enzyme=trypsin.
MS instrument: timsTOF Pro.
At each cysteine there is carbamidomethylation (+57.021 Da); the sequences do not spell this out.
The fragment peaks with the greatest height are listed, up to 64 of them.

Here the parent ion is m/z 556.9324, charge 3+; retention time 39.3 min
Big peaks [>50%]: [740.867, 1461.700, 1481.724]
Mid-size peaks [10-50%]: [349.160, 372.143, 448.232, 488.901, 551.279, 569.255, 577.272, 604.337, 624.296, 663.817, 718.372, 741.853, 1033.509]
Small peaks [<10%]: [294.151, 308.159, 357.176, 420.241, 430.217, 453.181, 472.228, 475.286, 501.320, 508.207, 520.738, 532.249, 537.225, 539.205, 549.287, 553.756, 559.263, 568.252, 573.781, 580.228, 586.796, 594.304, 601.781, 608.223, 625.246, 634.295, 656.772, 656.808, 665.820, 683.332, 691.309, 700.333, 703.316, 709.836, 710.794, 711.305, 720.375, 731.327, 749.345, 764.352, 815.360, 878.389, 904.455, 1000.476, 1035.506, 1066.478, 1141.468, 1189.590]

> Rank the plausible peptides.
GMPGHGVEWNEQISK
Confidence: 0.99

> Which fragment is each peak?
740.867 y13²⁺; 718.372 y6; 349.160 int PGHG; 577.272 int PGHGVE; 448.232 int PGHGV; 663.817 y11²⁺; 1033.509 y8; 604.337 y5; 904.455 y7; 475.286 y4; 1189.590 y10; 294.151 y5-NH3²⁺; 537.225 b6; 683.332 y12-H2O²⁺

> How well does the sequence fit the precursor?
Calculated m/z 556.9315 implies an error of +1.7 ppm.